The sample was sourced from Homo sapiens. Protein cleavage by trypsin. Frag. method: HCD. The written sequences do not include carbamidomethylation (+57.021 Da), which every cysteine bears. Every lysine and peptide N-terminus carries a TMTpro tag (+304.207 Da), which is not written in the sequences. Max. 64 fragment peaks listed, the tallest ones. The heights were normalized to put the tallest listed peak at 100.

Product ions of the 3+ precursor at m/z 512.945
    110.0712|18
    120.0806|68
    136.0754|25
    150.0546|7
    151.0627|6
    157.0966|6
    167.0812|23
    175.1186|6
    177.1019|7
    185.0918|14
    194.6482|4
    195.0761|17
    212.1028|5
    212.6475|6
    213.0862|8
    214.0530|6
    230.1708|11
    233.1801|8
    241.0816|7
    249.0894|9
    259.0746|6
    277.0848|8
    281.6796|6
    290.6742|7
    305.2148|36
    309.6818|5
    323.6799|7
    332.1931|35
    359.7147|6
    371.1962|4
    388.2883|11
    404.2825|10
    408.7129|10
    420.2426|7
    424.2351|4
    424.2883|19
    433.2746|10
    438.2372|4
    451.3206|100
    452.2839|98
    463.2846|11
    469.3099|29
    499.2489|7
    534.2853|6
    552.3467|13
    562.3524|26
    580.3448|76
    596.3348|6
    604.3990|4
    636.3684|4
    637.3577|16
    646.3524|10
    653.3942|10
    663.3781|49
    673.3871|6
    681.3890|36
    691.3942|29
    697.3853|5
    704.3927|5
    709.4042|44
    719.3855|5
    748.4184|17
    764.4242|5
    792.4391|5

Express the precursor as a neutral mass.
1535.813 Da, found by subtracting 1.00728 from the m/z and multiplying the difference by 3.

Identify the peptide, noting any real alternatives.
FQTM[+15.9949]EEK [very strong]

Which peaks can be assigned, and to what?
mz,ion
451.3206,y1
452.2839,b1
580.3448,b2
120.0806,imm. F
663.3781,b3-H2O
709.4042,y3
305.2148,tag ion
681.3890,b3
691.3942,y3-H2O
562.3524,y2-H2O
424.2883,a1
552.3467,a2
653.3942,a3
249.0894,int TM[+15.9949]
277.0848,int M[+15.9949]E
281.6796,y2-H2O^2
259.0746,int M[+15.9949]E-H2O
792.4391,y4-CH4SO
764.4242,b4-CH4SO

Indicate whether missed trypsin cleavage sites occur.
None were missed.

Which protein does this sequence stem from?
Large ribosomal subunit protein uL3 (RPL3, P39023), residues 379 to 385.

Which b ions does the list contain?
b1, b2 and b3.